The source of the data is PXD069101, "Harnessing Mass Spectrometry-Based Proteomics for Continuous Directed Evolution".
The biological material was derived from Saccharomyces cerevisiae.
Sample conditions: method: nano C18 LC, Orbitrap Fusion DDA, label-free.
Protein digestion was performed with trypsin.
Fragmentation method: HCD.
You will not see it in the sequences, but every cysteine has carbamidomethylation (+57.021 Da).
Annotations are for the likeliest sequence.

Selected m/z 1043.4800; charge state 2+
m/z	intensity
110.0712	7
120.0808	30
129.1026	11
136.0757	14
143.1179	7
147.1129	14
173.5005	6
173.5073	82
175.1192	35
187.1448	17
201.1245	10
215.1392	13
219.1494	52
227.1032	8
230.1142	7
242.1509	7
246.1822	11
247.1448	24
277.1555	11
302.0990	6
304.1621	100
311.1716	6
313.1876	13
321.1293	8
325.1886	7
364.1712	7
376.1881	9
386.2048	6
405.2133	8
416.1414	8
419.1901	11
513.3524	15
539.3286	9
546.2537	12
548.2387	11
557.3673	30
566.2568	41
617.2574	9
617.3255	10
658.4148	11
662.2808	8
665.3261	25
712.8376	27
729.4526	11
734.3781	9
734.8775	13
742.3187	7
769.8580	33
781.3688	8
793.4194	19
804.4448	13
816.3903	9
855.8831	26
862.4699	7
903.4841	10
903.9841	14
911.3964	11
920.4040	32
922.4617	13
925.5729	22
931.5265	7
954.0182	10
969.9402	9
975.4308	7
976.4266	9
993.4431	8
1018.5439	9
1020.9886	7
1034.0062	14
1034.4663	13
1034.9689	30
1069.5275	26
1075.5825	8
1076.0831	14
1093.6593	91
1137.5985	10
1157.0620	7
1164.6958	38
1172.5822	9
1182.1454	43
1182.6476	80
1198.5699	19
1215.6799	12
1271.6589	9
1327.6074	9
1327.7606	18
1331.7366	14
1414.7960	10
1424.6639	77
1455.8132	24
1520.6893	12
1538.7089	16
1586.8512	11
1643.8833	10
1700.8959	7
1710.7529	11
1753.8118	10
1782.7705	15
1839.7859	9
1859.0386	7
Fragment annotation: y1 (175.1192) | y2 (304.1621) | y3 (419.1901) | y4 (566.2568) | y5 (665.3261) | y6 (793.4194) | y7 (922.4617) | y8 (1069.5275) | y9 (1198.5699) | y10 (1327.6074) | y11 (1424.6639) | y11^2 (712.8376) | y12 (1538.7089) | y12^2 (769.8580) | y14 (1710.7529) | y14^2 (855.8831) | y15 (1839.7859) | y15^2 (920.4040) | y16^2 (969.9402) | b2 (247.1448) | b3 (376.1881) | b5 (548.2387) | b6 (662.2808) | b13 (1520.6893) | b15 (1782.7705) | y15-H2O^2 (911.3964) | a2 (219.1494) | precursor-H2O^2 (1034.4663) | precursor-NH3^2 (1034.9689) | int PE (227.1032) | int EGD (302.0990) | int FEK (405.2133) | int EGDN (416.1414) | F immonium (120.0808)
Best candidate: FVEGDNPEEFEKVFDER - firm, 99%
Mods: none; Chemical formula: C93H132N22O33; Calculated monoisotopic mass: 2084.9327 Da; Error: +6.1 ppm; Backbone bonds with an ion: 15 of 16; Species: Saccharomyces cerevisiae; Measured neutral mass: 2084.945 Da; Residues the ladder does not order: G4-D5